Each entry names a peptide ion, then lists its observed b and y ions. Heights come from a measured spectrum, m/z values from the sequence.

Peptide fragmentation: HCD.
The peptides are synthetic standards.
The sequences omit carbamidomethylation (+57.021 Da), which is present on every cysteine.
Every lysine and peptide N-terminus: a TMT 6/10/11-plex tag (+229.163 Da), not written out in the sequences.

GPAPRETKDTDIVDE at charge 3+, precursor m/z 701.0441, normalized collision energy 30
148.060:22 (y1);
263.087:89 (y2);
287.192:22 (b1);
354.721:22 (b5^2+);
362.156:11 (y3);
419.243:22 (b6^2+);
455.282:44 (b3);
705.909:100 (b9^2+);
813.946:89 (b11^2+);
870.488:67 (b12^2+);
907.970:33 (y14^2+);
920.022:56 (b13^2+);
977.536:22 (b14^2+)

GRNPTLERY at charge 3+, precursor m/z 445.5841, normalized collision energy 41
182.081:24 (y1);
222.150:100 (b2^2+);
279.172:31 (b3^2+);
287.192:25 (b1);
290.658:3 (y4^2+);
327.698:3 (b4^2+);
338.182:38 (y2);
378.222:50 (b5^2+);
389.708:4 (y6^2+);
434.764:29 (b6^2+);
443.293:28 (b2);
467.225:38 (y3);
499.285:53 (b7^2+);
557.336:7 (b3);
580.309:99 (y4);
681.357:69 (y5);
755.436:6 (b5);
778.409:65 (y6);
892.452:21 (y7);
997.563:4 (b7)

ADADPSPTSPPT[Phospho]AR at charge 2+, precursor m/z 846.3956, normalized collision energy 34
175.119:11 (y1);
246.156:16 (y2);
301.207:6 (b1);
416.234:19 (b2);
487.271:5 (b3);
602.298:100 (b4);
621.276:4 (y5);
699.351:1 (b5);
786.383:7 (b6);
984.484:4 (b8);
1071.516:9 (b9);
1090.493:6 (y10);
1276.557:1 (y12)